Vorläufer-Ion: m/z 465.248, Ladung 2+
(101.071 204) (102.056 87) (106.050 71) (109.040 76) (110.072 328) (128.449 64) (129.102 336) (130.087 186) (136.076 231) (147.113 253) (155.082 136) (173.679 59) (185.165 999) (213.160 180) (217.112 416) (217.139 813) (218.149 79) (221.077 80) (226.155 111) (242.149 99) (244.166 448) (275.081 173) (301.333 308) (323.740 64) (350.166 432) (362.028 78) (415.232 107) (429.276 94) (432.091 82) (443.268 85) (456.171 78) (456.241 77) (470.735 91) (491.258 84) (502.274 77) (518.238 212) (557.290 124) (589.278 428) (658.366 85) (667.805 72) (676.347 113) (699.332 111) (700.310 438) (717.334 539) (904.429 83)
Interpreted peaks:
185.165,a2
717.334,y7
244.166,y2
700.310,y7-NH3
589.278,y6
129.102,y1-H2O
147.113,y1
518.238,y5
101.071,immonium Q
130.087,y1-NH3
213.160,b2
275.081,int. CGN
226.155,y2-H2O
415.232,y4
242.149,int. IQ
456.241,precursor-H2O^2+
First choice: VIQACGNPK
Posterior probability: 99%
Modified residues: none | Molecular formula: C39H68N12O12S | Calculated mass: 928.4800 Da | Cleavages seen: 6 of 8 | Taxon: Mus musculus | Observed mass: 928.481 Da

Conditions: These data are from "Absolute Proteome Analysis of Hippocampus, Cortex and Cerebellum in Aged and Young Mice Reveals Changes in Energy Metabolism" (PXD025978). The biological material was derived from Mus musculus. Recorded for this sample: strain: C57BL/10J; extract: SDS lysate, MED FASP LysC and trypsin digest. The digestion used trypsin. Data were collected with HCD fragmentation on Q Exactive HF.